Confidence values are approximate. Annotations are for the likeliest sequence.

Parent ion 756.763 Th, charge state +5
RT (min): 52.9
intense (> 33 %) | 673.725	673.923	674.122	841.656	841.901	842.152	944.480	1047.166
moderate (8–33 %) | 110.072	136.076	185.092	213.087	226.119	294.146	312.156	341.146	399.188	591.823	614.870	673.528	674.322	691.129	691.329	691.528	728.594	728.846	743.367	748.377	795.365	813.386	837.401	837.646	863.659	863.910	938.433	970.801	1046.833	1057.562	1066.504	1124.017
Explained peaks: 1066.504 = y18++; 1124.017 = y19++ +N(deam); 795.365 = y20+++ +H; 970.801 = y25+++; 1046.833 = y27+++ +DI; 213.087 = b2-H2O; 312.156 = b3-H2O; 399.188 = b4-H2O; 110.072 = immonium H; 136.076 = immonium Y; 1047.166 = y27+++ isotope
Likeliest peptide: ETVSPQDIVQDAIHN(deam)FSPAYQHYTQQATHEAPR
Confidence: 0.45
Runners-up: anything else 0.55
Neutral mass: 3778.779 Da

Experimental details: Sample species: Homo sapiens. Digest: trypsin. MS2 fragmentation method: HCD.